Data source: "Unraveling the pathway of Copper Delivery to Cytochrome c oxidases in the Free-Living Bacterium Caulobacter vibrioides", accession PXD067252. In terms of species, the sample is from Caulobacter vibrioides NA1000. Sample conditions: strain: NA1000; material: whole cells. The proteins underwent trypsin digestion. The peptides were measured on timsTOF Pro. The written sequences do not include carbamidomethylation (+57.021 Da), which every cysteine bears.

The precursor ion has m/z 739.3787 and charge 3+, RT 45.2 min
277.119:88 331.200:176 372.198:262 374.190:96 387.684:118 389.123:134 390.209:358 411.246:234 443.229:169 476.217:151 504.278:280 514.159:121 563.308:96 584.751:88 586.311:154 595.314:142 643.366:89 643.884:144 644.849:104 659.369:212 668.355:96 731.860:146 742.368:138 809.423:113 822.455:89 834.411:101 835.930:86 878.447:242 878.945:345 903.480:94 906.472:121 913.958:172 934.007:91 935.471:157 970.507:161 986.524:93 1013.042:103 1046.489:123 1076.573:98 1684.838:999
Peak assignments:
411.246,y3+
563.308,y10++
1684.838,y14+
878.447,y15++
913.958,y16++
970.507,y17++
277.119,b2+
390.209,b3+
834.411,y14-NH3++
372.198,b3-H2O+
443.229,b4-H2O+
878.945,y15++ isotope
Candidates:
1. EFLAAPEFWTVGQTIDHVR - fairly confident, 90%
Calculated mass: 2215.1062 Da
Mass error: +3.6 ppm
Cleavages seen: 6 of 18
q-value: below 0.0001
Protein match: Magnesium transporter MgtE (CCNA_02256, A0A0H3CA80)
Residues: 180-198
Measured neutral mass: 2215.114 Da
Residues the ladder does not order: E1-F2, P6-W9, T10-D16, H17-R19